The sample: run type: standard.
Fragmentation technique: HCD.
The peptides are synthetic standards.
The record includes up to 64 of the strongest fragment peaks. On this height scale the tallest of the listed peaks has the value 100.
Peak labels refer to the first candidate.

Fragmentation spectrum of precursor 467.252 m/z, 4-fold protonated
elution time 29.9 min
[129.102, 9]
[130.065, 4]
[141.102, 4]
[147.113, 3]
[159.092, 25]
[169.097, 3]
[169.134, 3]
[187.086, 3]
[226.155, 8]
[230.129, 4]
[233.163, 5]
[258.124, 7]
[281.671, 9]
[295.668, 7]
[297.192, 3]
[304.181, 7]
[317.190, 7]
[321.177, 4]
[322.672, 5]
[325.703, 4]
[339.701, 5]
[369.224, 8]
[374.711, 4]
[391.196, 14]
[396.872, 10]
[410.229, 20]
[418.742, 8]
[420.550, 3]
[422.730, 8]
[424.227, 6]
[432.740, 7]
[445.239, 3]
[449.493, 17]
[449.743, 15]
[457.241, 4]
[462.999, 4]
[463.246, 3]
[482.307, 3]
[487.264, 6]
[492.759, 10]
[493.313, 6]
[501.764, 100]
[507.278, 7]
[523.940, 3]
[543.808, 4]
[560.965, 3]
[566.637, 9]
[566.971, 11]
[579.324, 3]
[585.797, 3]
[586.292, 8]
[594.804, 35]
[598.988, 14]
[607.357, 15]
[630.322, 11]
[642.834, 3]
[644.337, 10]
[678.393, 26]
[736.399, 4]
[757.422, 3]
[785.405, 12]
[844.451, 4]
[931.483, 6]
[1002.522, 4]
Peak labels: 147.11: y1; 321.18: y3; 507.28: y5; 644.34: y6; 322.67: y6^2; 757.42: y7; 844.45: y8; 422.73: y8^2; 931.48: y9; 1002.52: y10; 501.76: y10^2; 594.80: y11^2; 396.87: y11^3; 630.32: y12^2; 420.55: y12^3; 785.41: y15^2; 523.94: y15^3; 566.64: y16^3; 598.99: y17^3; 449.49: y17^4; 169.10: b2; 297.19: b3; 493.31: b5; 607.36: b6; 304.18: b6^2; 678.39: b7; 339.70: b7^2; 432.74: b8^2; 129.10: y1-H2O; 457.24: y9-H2O^2; 492.76: y10-H2O^2; 585.80: y11-H2O^2; 586.29: y11-NH3^2; 295.67: b6-NH3^2; 424.23: b8-NH3^2; 141.10: a2; 463.00: prec-NH3^4; 226.16: internal-PK; 230.13: internal-AW-CO; 258.12: internal-AW; 159.09: imm. W; 449.74: y17^4 13C; 463.25: prec-NH3^4 13C; 566.97: y16^3 13C
What it could be:
#1 APKPVNAWASSLHSVSSK (99%)
Modified residues: none | Formula: C83H132N24O25 | Matched intensity: 80% | Observed mass: 1864.979 Da